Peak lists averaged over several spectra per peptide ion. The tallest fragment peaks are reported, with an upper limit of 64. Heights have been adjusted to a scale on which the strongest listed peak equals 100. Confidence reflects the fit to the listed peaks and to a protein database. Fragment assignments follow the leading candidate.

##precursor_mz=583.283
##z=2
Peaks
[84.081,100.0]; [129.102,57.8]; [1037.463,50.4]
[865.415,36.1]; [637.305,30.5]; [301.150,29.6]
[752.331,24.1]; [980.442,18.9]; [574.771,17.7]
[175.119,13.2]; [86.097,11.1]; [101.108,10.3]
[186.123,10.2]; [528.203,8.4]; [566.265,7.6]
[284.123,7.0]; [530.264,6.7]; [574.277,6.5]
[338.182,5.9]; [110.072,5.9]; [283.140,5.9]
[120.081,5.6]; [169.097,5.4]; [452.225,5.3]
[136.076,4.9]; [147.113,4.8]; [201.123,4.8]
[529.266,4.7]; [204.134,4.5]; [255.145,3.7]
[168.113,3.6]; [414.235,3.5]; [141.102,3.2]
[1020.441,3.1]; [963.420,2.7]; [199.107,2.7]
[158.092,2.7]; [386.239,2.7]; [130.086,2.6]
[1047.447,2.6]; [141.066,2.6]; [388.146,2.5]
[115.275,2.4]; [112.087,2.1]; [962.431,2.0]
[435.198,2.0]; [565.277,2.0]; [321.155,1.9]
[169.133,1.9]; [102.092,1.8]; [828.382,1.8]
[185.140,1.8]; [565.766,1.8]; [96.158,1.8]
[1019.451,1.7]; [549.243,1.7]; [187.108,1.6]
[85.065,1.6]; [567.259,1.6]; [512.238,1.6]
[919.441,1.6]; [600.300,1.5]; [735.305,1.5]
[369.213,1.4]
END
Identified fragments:
175.119	y1 +R
338.182	y2 +Y
452.225	y3 +N
566.265	y4 +N
637.305	y5 +A
752.331	y6 +D
865.415	y7 +L
980.442	y8 +N(+0.98)
1037.463	y9 +G
186.123	b2 +KG
301.150	b3 +N(+0.98)
414.235	b4 +L
529.266	b5 +D
600.300	b6 +A
828.382	b8 +NN
158.092	y1-17
321.155	y2-17
435.198	y3-17
549.243	y4-17
735.305	y6-17
962.431	y8-18
963.420	y8-17
1019.451	y9-18
1020.441	y9-17
168.113	b2-18
169.097	b2-17
283.140	b3-18
284.123	b3-17
512.238	b5-17
101.108	a1
386.239	a4
574.277	precursor-18^2
574.771	precursor-17^2
84.081	imm(K-17)
86.097	imm(L/I)
112.087	imm(R-17)
136.076	imm(Y)
567.259	y4+i
Call: KGN(+0.98)LDANNYR 0.99
Theoretical neutral mass: 1164.5524 Da; Explained intensity: 76%; Cleavages seen: 9 of 9; Source protein: 5-methyltetrahydropteroyltriglutamate--homocysteine methyltransferase (metE, P25665); Organism: Escherichia coli

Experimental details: In terms of species, the sample is from Escherichia coli. Fragmentation = HCD.